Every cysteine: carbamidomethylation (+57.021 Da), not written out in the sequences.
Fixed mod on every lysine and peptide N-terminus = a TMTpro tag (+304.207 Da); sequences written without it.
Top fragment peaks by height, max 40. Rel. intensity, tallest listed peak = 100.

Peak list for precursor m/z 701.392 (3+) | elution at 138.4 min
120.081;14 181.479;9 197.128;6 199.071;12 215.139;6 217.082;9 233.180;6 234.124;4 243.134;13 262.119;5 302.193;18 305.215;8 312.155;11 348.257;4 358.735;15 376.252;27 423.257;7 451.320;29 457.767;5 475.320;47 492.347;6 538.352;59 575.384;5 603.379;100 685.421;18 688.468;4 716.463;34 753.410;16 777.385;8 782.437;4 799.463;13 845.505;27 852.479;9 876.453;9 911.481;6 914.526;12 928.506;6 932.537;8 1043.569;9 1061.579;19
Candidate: AVQLESELENFSK
Estimated probability: 99%
Molecular formula: C81[13C]14H154N18[15N]4O30; Matched intensity: 80%; Bond coverage: 12 of 12; Organism: Mus musculus
Interpreted peaks: 120.081 -> imm(F) | 199.071 -> ES-H2O internal | 215.139 -> LE-CO internal | 217.082 -> ES internal | 234.124 -> NF-CO internal | 243.134 -> LE internal | 262.119 -> NF internal | 305.215 -> whole tag | 348.257 -> a1 | 376.252 -> b1 | 451.320 -> y1 | 475.320 -> b2 | 538.352 -> y2 | 575.384 -> a3 | 603.379 -> b3 | 685.421 -> y3 | 688.468 -> a4 | 716.463 -> b4 | 782.437 -> y4-NH3 | 799.463 -> y4 | 845.505 -> b5 | 911.481 -> y5-NH3 | 914.526 -> b6-H2O | 928.506 -> y5 | 932.537 -> b6 | 1043.569 -> b7-H2O | 1061.579 -> b7

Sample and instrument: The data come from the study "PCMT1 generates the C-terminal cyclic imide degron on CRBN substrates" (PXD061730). Species in the dataset: Homo sapiens and Mus musculus. Proteolytic enzyme: trypsin. MS2 spectra: HCD, acquired on Orbitrap Eclipse.